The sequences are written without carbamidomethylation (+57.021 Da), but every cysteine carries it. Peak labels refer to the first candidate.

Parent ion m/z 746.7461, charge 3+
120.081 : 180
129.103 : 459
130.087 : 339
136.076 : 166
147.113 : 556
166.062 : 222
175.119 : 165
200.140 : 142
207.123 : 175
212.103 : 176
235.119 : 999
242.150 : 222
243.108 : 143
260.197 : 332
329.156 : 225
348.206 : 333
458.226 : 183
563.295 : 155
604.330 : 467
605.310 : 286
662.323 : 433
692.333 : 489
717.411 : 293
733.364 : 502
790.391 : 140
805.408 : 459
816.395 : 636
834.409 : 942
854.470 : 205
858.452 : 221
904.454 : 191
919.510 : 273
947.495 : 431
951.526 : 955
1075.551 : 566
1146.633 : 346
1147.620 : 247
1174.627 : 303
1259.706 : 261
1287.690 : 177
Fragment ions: y1 +K (147.113), y2 +I (260.197), y5 +TNE (604.330), y6 +I (717.411), y7 +H (854.470), y8 +P (951.526), b3 +RGD (329.156), b5 +YL (605.310), b6 +G (662.323), b7 +A (733.364), b8 +T (834.409), b9 +I (947.495), b10 +Q (1075.551), b11 +V (1174.627), y1-H2O (129.103), y1-NH3 (130.087), b8-H2O (816.395), a11 (1146.633), PH-CO internal (207.123), PH internal (235.119), IQ internal (242.150), IPH internal (348.206), ITNE internal (458.226), PHITN internal (563.295), PHITNE internal (692.333), imm. Y (136.076)
Peptide: RGDYLGATIQVIPHITNEIK (99%)
PTMs: none | Theoretical neutral mass: 2237.2168 Da | Error: -0.2 ppm | Cleavages seen: 14 of 19 | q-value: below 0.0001 | From protein: CTP synthase (pyrG, B4EUF6) | Position in protein: 105-124 | Species: Proteus mirabilis | Precursor neutral mass: 2237.216 Da

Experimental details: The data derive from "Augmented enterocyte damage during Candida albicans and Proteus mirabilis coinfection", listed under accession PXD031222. Organisms in this study: Candida albicans and Proteus mirabilis HI4320. The sample: strain: HI4320; medium: KBM cell culture medium; treatment: none (unconditioned medium); time: 5 h. Proteolysis: trypsin. The peptides were measured on Q Exactive HF.